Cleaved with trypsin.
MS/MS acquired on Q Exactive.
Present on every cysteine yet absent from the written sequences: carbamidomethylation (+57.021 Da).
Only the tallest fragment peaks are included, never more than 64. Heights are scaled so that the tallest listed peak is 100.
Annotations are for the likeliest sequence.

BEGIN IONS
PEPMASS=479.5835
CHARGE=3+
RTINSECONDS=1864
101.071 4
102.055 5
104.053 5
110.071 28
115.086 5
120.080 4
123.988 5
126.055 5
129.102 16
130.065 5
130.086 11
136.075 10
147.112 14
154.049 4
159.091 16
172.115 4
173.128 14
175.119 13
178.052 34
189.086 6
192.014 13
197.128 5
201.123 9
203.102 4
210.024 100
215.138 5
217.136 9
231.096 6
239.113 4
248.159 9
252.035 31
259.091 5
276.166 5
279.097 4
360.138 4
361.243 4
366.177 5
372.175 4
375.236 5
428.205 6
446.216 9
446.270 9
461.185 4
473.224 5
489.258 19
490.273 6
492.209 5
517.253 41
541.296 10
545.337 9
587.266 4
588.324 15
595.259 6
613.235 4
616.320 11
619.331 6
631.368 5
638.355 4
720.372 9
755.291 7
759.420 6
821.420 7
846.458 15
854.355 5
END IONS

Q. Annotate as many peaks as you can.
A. {"517.253": "b(5)", "489.258": "a(5)", "129.102": "y(1)-H2O", "588.324": "a(6)", "147.112": "y(1)", "130.086": "y(1)-NH3", "616.320": "b(6)", "446.216": "b(4)", "720.372": "y(6)", "248.159": "y(2)", "821.420": "y(7)", "619.331": "y(5)", "428.205": "b(4)-H2O", "102.055": "immonium E", "104.053": "immonium M", "361.243": "y(3)"}

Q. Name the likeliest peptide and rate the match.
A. {"RGMTAVTTEELTK": "99%"}

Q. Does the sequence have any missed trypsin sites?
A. Missed cleavage count: 1; located after R1.